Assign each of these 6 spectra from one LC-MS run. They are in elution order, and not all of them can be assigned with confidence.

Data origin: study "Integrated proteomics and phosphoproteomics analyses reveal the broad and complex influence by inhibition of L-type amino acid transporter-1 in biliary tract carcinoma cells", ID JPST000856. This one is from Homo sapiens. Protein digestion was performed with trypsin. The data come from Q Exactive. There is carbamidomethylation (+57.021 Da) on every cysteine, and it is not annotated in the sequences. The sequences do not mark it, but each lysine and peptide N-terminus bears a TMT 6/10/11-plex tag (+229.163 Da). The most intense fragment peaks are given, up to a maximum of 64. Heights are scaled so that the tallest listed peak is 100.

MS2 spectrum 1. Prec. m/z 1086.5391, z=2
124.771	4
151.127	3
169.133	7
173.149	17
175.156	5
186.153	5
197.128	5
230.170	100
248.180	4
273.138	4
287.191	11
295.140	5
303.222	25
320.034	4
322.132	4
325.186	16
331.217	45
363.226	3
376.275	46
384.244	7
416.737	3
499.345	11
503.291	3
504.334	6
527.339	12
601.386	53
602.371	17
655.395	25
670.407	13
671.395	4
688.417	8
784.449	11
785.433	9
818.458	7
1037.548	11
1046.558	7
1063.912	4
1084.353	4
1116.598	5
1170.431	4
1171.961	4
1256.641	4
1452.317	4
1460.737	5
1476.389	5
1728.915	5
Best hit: TPVQYS[+79.9663]QQQ[+0.9840]NSPQK - 0.25; alternatively TPVQYS[+79.9663]QQQN[+0.9840]SPQK - 0.20; alternatively TPVQYS[+79.9663]QQ[+0.9840]QNSPQK - 0.20; alternatively TPVQYS[+79.9663]Q[+0.9840]QQNSPQK - 0.15
Species: Homo sapiens
Measured neutral mass: 2171.064 Da
Peaks accounted for (best match):
* 169.133 = PV-CO internal
* 197.128 = PV internal
* 230.170 = intact tag
* 303.222 = a1
* 325.186 = PVQ internal
* 331.217 = b1
* 376.275 = y1
* 499.345 = a3
* 504.334 = y2
* 527.339 = b3
* 601.386 = y3
* 655.395 = b4
* 670.407 = y4-H2O
* 671.395 = y4-NH3
* 688.417 = y4
* 784.449 = y5-H2O
* 785.433 = y5-NH3
* 818.458 = b5
* 1037.548 = parent-H3PO4²⁺
* 1256.641 = y9-H3PO4

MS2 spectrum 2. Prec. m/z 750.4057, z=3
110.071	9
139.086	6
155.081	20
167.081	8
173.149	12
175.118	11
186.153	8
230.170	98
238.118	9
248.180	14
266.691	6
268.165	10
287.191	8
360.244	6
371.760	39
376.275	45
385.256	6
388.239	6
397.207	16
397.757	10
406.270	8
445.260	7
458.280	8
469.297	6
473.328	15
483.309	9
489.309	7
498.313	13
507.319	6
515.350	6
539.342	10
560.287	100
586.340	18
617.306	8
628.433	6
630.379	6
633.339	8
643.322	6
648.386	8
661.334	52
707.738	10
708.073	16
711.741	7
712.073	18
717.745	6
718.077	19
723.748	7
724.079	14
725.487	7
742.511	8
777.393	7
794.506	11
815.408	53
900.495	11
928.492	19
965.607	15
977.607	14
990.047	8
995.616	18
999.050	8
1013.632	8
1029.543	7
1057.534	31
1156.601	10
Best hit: GTGDTPGLEVPSS[+79.9663]PLRK - 0.95
Species: Homo sapiens
Measured neutral mass: 2248.195 Da
Peaks accounted for:
* 155.081 = PG internal
* 230.170 = intact tag
* 266.691 = y2²⁺
* 268.165 = PGL internal
* 287.191 = b1
* 360.244 = a2
* 371.760 = y4²⁺
* 376.275 = y1
* 388.239 = b2
* 397.207 = PGLE internal
* 406.270 = y5-H3PO4²⁺
* 445.260 = b3
* 498.313 = y7-H3PO4²⁺
* 515.350 = y2-NH3
* 560.287 = b4
* 628.433 = y3-NH3
* 633.339 = a5
* 643.322 = b5-H2O
* 661.334 = b5
* 717.745 = parent-H3PO4³⁺
* 725.487 = y4-NH3
* 742.511 = y4
* 815.408 = b7
* 900.495 = a8
* 928.492 = b8
* 995.616 = y7-H3PO4
* 1029.543 = a9
* 1057.534 = b9
* 1156.601 = b10

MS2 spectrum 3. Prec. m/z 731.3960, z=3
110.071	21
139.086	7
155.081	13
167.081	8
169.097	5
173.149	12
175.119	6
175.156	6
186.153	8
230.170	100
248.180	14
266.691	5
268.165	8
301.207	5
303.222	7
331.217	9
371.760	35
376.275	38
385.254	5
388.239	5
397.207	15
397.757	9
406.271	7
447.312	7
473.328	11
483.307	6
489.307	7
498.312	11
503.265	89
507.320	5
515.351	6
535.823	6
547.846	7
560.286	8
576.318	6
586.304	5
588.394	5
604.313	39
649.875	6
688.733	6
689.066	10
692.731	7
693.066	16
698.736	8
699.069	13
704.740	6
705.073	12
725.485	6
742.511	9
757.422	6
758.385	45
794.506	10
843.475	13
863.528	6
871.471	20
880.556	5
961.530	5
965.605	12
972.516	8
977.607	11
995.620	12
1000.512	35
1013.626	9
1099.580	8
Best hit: TGDTPGLEVPSS[+79.9663]PLRK - 0.95
Species: Homo sapiens
Measured neutral mass: 2191.166 Da
Peaks accounted for:
* 155.081 = PG internal
* 230.170 = intact tag
* 266.691 = y2²⁺
* 268.165 = PGL internal
* 303.222 = a1
* 331.217 = b1
* 371.760 = y4²⁺
* 376.275 = y1
* 388.239 = b2
* 397.207 = PGLE internal
* 406.271 = y5-H3PO4²⁺
* 498.312 = y7-H3PO4²⁺
* 503.265 = b3
* 515.351 = y2-NH3
* 547.846 = y8-H3PO4²⁺
* 576.318 = a4
* 586.304 = b4-H2O
* 604.313 = b4
* 698.736 = parent-H3PO4³⁺
* 699.069 = parent-H3PO4³⁺ isotope
* 725.485 = y4-NH3
* 742.511 = y4
* 758.385 = b6
* 843.475 = a7
* 871.471 = b7
* 972.516 = a8
* 995.620 = y7-H3PO4
* 1000.512 = b8
* 1099.580 = b9

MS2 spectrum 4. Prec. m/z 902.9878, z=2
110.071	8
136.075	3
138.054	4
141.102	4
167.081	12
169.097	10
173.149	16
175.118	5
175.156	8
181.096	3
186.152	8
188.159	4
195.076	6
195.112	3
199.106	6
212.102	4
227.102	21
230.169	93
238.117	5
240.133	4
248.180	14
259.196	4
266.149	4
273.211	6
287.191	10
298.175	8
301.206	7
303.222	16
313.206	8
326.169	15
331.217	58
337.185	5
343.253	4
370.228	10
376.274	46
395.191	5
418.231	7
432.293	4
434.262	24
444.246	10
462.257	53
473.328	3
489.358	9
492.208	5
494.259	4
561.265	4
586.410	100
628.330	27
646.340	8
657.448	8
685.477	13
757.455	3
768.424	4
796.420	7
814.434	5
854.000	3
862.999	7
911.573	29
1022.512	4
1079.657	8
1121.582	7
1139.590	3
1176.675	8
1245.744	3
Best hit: TMPS[+79.9663]PAPEVPLK - 0.99
Species: Homo sapiens
Measured neutral mass: 1803.961 Da
Peaks accounted for:
* 141.102 = PA-CO internal
* 169.097 = PA internal
* 199.106 = PE-CO internal
* 227.102 = PE internal
* 230.169 = intact tag
* 266.149 = PAP internal
* 303.222 = a1
* 326.169 = PEV internal
* 331.217 = b1
* 376.274 = y1
* 395.191 = PAPE internal
* 434.262 = a2
* 444.246 = b2-H2O
* 462.257 = b2
* 489.358 = y2
* 494.259 = PAPEV internal
* 586.410 = y3
* 628.330 = b4-H3PO4
* 685.477 = y4
* 796.420 = b6-H3PO4
* 854.000 = parent-H3PO4²⁺
* 911.573 = y6
* 1022.512 = b8-H3PO4
* 1079.657 = y8
* 1121.582 = b9-H3PO4
* 1245.744 = y10-H3PO4

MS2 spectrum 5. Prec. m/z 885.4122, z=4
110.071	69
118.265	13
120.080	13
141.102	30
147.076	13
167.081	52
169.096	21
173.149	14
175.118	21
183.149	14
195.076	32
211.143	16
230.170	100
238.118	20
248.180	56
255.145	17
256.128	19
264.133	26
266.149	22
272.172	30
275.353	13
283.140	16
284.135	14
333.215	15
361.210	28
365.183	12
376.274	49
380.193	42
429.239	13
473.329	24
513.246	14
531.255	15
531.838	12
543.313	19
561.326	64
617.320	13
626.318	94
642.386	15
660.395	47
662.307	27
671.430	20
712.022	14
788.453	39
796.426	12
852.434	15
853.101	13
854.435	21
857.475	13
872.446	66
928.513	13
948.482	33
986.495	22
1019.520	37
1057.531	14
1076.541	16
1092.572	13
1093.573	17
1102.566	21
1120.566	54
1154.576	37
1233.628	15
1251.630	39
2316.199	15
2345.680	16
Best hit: MLSVQCATP[+15.9949]S[+79.9663]PPT[+79.9663]SPASPAPPANPLSSESPR picked at isotope +2 - 0.20; alternatively MLSVQCATPS[+79.9663]PPT[+79.9663]SPASP[+15.9949]APPANPLSSESPR picked at isotope +2 - 0.20; alternatively MLSVQCATPS[+79.9663]P[+15.9949]PT[+79.9663]SPASPAPPANPLSSESPR picked at isotope +2 - 0.20; alternatively MLSVQCATPS[+79.9663]PP[+15.9949]T[+79.9663]SPASPAPPANPLSSESPR picked at isotope +2 - 0.20
Measured neutral mass: 3537.620 Da (M+2 peak)
Peaks accounted for (best match):
* 141.102 = PA-CO internal
* 169.096 = PA internal
* 175.118 = y1
* 183.149 = PL-CO internal
* 211.143 = PL internal
* 230.170 = intact tag
* 238.118 = SPA-H2O internal
* 255.145 = y2-NH3
* 256.128 = SPA internal
* 266.149 = PAP internal
* 272.172 = y2
* 283.140 = PAN internal
* 333.215 = a1
* 361.210 = b1
* 380.193 = PPAN internal
* 543.313 = b3-H2O
* 561.326 = b3
* 617.320 = y12-H2O²⁺
* 626.318 = y12²⁺
* 642.386 = b4-H2O
* 660.395 = b4
* 662.307 = y6
* 788.453 = b5
* 854.435 = y8-H2O
* 872.446 = y8
* 948.482 = b6
* 986.495 = y9
* 1019.520 = b7
* 1057.531 = y10
* 1092.572 = a8
* 1093.573 = a8 isotope
* 1102.566 = b8-H2O
* 1120.566 = b8
* 1154.576 = y11
* 1251.630 = y12

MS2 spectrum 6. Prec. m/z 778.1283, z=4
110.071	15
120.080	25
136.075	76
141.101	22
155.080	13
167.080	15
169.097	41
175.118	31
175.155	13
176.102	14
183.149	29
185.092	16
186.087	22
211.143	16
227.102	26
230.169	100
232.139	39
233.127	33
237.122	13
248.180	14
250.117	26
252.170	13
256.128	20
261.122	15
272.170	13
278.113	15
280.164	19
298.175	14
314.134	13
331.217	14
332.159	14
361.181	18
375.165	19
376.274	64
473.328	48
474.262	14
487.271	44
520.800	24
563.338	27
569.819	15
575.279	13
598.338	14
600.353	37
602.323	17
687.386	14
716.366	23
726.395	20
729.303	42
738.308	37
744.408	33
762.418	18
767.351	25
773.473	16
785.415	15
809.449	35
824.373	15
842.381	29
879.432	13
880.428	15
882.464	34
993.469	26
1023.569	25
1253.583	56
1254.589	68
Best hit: TS[+79.9663]SISGPLSPAYTGQVPYNYNQLEGR picked at isotope +1 - 0.55; alternatively TSS[+79.9663]ISGPLSPAYTGQVPYNYNQLEGR picked at isotope +1 - 0.45
Species: Homo sapiens
Measured neutral mass: 3108.484 Da (M+1 peak)
Peaks accounted for (best match):
* 136.075 = immonium Y
* 175.118 = y1
* 230.169 = intact tag
* 232.139 = y2
* 256.128 = SPA internal
* 280.164 = PLS-H2O internal
* 298.175 = PLS internal
* 331.217 = b1
* 332.159 = PAY internal
* 361.181 = y3
* 375.165 = PYN internal
* 474.262 = y4
* 487.271 = b3-H3PO4
* 600.353 = b4-H3PO4
* 602.323 = y5
* 687.386 = b5-H3PO4
* 716.366 = y6
* 744.408 = b6-H3PO4
* 767.351 = b5-H2O
* 824.373 = b6-H2O
* 842.381 = b6
* 879.432 = y7
* 880.428 = y7 isotope
* 993.469 = y8
* 1253.583 = y10
* 1254.589 = y10 isotope